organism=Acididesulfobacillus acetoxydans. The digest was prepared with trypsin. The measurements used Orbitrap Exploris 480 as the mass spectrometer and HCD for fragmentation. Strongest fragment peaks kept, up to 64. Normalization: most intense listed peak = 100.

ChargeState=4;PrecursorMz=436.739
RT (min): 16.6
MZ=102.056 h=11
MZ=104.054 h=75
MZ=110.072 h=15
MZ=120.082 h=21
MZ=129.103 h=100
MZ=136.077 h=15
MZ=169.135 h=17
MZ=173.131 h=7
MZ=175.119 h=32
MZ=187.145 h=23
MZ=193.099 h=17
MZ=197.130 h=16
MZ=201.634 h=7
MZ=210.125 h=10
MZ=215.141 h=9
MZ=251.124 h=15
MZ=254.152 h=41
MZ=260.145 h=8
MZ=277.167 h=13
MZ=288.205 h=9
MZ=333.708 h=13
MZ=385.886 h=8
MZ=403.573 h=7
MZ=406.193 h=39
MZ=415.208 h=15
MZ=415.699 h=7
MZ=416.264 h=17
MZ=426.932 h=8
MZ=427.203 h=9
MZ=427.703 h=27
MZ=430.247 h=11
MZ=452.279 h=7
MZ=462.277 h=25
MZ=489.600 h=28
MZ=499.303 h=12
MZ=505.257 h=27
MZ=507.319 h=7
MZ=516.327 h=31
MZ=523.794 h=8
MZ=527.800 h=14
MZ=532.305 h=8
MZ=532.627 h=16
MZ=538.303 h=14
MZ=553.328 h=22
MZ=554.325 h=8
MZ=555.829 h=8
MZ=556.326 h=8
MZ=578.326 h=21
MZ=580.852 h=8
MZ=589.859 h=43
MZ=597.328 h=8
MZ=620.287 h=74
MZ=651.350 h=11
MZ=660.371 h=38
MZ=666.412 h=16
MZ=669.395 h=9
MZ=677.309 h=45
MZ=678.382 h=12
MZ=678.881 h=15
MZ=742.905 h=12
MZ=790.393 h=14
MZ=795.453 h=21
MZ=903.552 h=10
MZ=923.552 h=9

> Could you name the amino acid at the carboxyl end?
R, that is, arginine.

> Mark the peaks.
102.056 -> immonium E, 104.054 -> immonium M, 110.072 -> immonium H, 175.119 -> y1, 260.145 -> b2, 277.167 -> y4^2, 288.205 -> y2, 333.708 -> y5^2, 385.886 -> y9^3, 416.264 -> y3, 462.277 -> y7^2, 527.800 -> y8^2, 538.303 -> y13^3, 553.328 -> y4, 578.326 -> y9^2, 666.412 -> y5, 678.382 -> y11^2, 678.881 -> y11^2+i, 742.905 -> y12^2, 795.453 -> y6, 923.552 -> y7

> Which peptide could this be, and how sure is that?
  MKESLTMKEIHQIR 0.99

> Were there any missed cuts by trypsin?
2, C-terminal to K2 and K8.